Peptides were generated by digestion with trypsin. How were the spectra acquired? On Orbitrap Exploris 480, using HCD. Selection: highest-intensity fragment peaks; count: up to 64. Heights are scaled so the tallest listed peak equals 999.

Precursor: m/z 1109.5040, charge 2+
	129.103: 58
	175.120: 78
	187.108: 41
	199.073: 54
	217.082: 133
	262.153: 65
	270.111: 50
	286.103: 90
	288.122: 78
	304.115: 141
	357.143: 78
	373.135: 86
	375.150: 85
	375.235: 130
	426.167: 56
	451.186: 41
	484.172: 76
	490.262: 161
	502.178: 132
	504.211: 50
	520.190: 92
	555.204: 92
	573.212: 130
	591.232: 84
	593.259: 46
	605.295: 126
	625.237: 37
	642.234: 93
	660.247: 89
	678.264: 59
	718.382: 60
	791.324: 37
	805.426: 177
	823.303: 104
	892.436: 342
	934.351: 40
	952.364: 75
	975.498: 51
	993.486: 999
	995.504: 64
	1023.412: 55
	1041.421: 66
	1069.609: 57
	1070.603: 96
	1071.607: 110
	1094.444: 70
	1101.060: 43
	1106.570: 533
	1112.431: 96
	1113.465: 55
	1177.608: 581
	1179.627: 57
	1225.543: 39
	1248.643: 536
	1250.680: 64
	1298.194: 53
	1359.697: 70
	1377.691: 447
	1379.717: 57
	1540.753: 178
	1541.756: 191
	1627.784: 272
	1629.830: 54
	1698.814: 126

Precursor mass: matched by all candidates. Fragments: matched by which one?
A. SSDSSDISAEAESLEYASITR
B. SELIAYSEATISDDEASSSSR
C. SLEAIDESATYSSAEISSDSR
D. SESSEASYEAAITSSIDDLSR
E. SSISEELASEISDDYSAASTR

D - SESSEASYEAAITSSIDDLSR.

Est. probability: 99%
Interpreted peaks: y9 (993.486); y11 (1177.608); y12 (1248.643); y10 (1106.570); y13 (1377.691); y8 (892.436); y15 (1627.784); y14 iso1 (1541.756); y14 (1540.753); y4 (490.262); b3 (304.115); b2 (217.082); b5-H2O (502.178); y3 (375.235); b6-H2O (573.212); y16 (1698.814); y5 (605.295); b8-H2O (823.303); b11 (1112.431); b5 (520.190); b3-H2O (286.103); b7-H2O (660.247); b4-H2O (373.135); internal SSEA (375.150); b6 (591.232); internal SEA (288.122); y1 (175.120); b9-H2O (952.364); b11-H2O (1094.444); y13-H2O (1359.697); b10 (1041.421); y2 (262.153); y6 (718.382); b7 (678.264); b2-H2O (199.073); internal SEA-H2O (270.111); internal EASY (451.186); b12 (1225.543)